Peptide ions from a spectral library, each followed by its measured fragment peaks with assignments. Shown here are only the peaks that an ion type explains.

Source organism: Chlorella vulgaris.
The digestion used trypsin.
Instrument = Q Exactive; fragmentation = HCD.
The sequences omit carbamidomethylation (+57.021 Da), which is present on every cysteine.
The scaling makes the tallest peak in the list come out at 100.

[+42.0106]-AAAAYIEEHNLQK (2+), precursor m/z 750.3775
(101.071 4.0) <imm. Q>
(110.071 6.0) <imm. H>
(114.055 3.6) <b1>
(115.087 3.0) <int(AA-CO)>
(129.102 7.1) <y1-H2O>
(130.086 5.8) <y1-NH3>
(136.076 15.2) <imm. Y>
(143.081 5.1) <int(AA)>
(147.113 8.9) <y1>
(157.097 3.1) <a2>
(185.092 77.6) <b2>
(207.112 4.5) <int(AY-CO)>
(214.118 4.2) <int(AAA)>
(228.134 12.2) <a3>
(235.107 3.8) <int(AY)>
(249.159 5.8) <int(YI-CO)>
(252.110 4.3) <int(HN)>
(256.129 100.0) <b3>
(257.160 3.4) <y2-H2O>
(258.144 4.6) <y2-NH3>
(267.108 2.0) <int(EH)>
(275.171 3.4) <y2>
(277.155 2.3) <int(YI)>
(306.144 2.1) <int(AAY)>
(327.166 64.3) <b4>
(365.190 2.7) <int(HNL)>
(381.151 2.2) <int(EHN)>
(388.254 3.3) <y3>
(396.151 2.1) <int(EEH)>
(490.228 10.1) <b5>
(493.251 2.7) <int(HNLQ)>
(494.236 2.3) <int(EHNL)>
(502.297 10.7) <y4>
(505.766 2.9) <y8++>
(510.190 3.4) <int(EEHN)>
(587.299 4.6) <y9++>
(622.817 3.1) <y10++>
(639.356 10.2) <y5>
(658.335 2.4) <y11++>
(693.850 2.1) <y12++>
(768.402 8.6) <y6>
(879.432 3.4) <y7-H2O>
(880.420 3.7) <y7-NH3>
(897.441 21.7) <y7>
(993.506 2.7) <y8-NH3>
(1010.525 17.5) <y8>
(1156.566 2.6) <y9-NH3>
(1173.588 19.2) <y9>
(1227.597 2.6) <y10-NH3>
(1244.627 12.5) <y10>
(1315.659 2.7) <y11>
Confidence: 0.99

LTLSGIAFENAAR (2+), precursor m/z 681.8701
(102.055 34.2) <imm. E>
(120.081 100.0) <imm. F>
(175.119 55.3) <y1>
(187.144 52.9) <a2>
(197.128 40.5) <b2-H2O>
(215.139 41.6) <b2>
(310.213 18.1) <b3-H2O>
(560.277 17.9) <y5>
(707.347 41.8) <y6>
(778.395 80.6) <y7>
(948.492 45.3) <y9>
(1035.519 62.1) <y10>
(1148.601 27.2) <y11>
Confidence: 0.99

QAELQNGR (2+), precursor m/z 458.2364
(101.072 64.7) <a1>
(102.056 32.9) <imm. E>
(112.087 10.2) <imm. R-NH3>
(158.093 25.8) <y1-NH3>
(172.108 21.6) <a2>
(175.119 50.0) <y1>
(182.093 31.0) <b2-H2O>
(183.077 25.9) <b2-NH3>
(200.103 33.2) <b2>
(232.141 20.6) <y2>
(311.137 17.3) <b3-H2O>
(312.119 17.3) <b3-NH3>
(346.184 47.9) <y3>
(449.232 100.0) <prec-H2O++>
(456.231 8.7) <y4-H2O>
(474.242 71.5) <y4>
(587.328 52.8) <y5>
(698.356 8.6) <y6-H2O>
(716.371 55.3) <y6>
(787.415 14.8) <y7>
Confidence: 0.99

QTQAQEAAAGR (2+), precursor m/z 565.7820
(101.072 100.0) <a1>
(175.119 24.6) <y1>
(200.104 21.4) <int(AAG)>
(212.104 41.6) <b2-H2O>
(230.114 22.4) <b2>
(232.142 21.6) <y2>
(303.178 26.3) <y3>
(341.145 38.5) <b3-NH3>
(374.216 30.7) <y4>
(412.185 24.6) <b4-NH3>
(445.254 48.7) <y5>
(556.779 95.0) <prec-H2O++>
(574.300 52.9) <y6>
(702.351 49.4) <y7>
(773.393 76.4) <y8>
(884.431 9.9) <y9-NH3>
(901.452 41.5) <y9>
Confidence: 0.99